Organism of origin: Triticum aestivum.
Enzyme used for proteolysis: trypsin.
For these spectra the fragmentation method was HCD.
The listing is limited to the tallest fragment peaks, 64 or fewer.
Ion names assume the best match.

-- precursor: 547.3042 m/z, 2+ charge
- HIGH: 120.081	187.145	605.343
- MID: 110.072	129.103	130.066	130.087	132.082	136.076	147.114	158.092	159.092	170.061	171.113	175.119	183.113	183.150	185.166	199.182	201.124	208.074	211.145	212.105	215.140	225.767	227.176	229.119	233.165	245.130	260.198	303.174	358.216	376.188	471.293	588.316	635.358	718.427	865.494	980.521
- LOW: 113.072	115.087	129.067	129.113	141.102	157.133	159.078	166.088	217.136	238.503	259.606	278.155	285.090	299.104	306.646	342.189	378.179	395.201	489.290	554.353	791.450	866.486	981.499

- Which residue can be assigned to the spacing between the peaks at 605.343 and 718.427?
  The gap amounts to 113.084; the matching residue is leucine or isoleucine (L/I) at residue mass 113.084.

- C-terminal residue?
  R, that is, arginine.

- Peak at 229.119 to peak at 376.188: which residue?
  Observed 147.069, residue mass 147.068, matched to phenylalanine (F).

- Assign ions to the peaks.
  immonium F = 120.08, immonium R = 129.11, immonium Y = 136.08, y(1)-NH3 = 158.09, y(1) = 175.12, internal LP-CO = 183.15, a(2) = 201.12, internal LP = 211.15, b(2) = 229.12, y(5)++ = 303.17, internal FLP = 358.22, b(3) = 376.19, y(3)-NH3 = 378.18, y(3) = 395.20, y(5)-NH3 = 588.32, y(5) = 605.34, y(6) = 718.43, y(7) = 865.49, y(8) = 980.52

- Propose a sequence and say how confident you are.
  1. LDFLPLYGR, probability 99%